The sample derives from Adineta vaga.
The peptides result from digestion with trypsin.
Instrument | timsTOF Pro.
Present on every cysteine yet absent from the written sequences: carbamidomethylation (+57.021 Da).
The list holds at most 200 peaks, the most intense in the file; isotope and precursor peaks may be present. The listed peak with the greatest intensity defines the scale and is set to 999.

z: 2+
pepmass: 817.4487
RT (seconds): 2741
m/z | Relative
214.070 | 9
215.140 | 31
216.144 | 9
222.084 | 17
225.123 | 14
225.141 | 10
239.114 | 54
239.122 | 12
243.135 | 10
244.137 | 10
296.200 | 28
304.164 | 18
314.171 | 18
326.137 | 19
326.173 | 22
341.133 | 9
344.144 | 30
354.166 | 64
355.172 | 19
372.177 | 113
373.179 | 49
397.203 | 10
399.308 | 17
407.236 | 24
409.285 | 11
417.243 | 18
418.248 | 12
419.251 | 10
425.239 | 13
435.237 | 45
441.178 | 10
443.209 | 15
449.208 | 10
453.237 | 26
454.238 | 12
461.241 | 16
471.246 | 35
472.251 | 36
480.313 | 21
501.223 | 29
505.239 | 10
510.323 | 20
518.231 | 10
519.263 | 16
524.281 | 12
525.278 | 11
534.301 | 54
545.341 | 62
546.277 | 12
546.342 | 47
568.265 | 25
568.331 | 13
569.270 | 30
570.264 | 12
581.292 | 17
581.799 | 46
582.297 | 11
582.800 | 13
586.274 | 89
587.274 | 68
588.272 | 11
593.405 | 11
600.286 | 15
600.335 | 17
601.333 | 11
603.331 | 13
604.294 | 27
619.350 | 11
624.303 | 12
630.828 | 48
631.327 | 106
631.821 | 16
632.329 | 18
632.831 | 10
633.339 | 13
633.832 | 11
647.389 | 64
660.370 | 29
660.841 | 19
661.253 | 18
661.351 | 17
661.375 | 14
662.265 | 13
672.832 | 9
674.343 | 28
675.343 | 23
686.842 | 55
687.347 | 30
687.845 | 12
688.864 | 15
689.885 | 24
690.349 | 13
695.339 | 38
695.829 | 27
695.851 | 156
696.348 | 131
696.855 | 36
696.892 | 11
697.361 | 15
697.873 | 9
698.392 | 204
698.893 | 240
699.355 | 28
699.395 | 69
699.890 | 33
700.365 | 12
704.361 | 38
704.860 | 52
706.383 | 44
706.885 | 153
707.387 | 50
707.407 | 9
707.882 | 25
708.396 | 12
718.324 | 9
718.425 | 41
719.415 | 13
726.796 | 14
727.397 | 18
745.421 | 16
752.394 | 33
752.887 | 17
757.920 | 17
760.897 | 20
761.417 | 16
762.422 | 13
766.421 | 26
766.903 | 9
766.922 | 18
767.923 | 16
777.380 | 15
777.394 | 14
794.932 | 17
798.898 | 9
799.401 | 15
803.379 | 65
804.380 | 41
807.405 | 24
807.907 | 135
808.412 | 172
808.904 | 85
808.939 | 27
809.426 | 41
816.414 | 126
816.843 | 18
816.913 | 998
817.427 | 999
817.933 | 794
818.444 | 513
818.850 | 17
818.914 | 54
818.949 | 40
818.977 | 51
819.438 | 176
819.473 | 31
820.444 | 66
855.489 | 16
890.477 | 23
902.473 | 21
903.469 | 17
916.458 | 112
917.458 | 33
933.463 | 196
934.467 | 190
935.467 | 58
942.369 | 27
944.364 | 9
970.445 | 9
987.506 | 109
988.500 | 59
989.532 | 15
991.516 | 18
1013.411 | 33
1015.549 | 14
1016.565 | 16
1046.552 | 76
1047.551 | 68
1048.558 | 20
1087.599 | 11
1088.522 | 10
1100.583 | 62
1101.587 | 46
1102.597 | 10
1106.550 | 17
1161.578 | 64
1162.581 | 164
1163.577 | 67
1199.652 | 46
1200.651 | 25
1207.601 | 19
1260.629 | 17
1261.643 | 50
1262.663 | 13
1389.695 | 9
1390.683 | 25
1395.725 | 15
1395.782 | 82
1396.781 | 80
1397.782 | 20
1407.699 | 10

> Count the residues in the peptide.
Residues: 14.

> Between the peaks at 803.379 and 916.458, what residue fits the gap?
Gap: 113.079 | Match: leucine or isoleucine (L/I) | Residue mass: 113.084

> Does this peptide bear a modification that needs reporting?
Modifications to report: none.

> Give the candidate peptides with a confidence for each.
THPVVLALEQYAHR
Probability correct: 0.99

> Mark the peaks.
546.28 y4
674.34 y5
803.38 y6
916.46 y7
987.51 y8
1100.58 y9
1199.65 y10
600.34 y10²⁺
1395.78 y12
698.39 y12²⁺
239.11 b2
435.24 b4
534.30 b5
647.39 b6
718.43 b7
689.89 y12-NH3²⁺
757.92 y13-H2O²⁺
808.94 parent-NH3²⁺
296.20 int. PVV
314.17 int. ALE
409.29 int. PVVL
593.41 int. PVVLAL
675.34 y5 M+1
698.89 y12²⁺ M+1
699.40 y12²⁺ M+2
699.89 y12²⁺ M+3
804.38 y6 M+1
917.46 y7 M+1
1101.59 y9 M+1
1102.60 y9 M+2
1200.65 y10 M+1
1396.78 y12 M+1
1397.78 y12 M+2

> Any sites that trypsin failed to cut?
Zero.

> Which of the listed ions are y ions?
y4, y5, y6, y7, y8, y9, y10 and y12.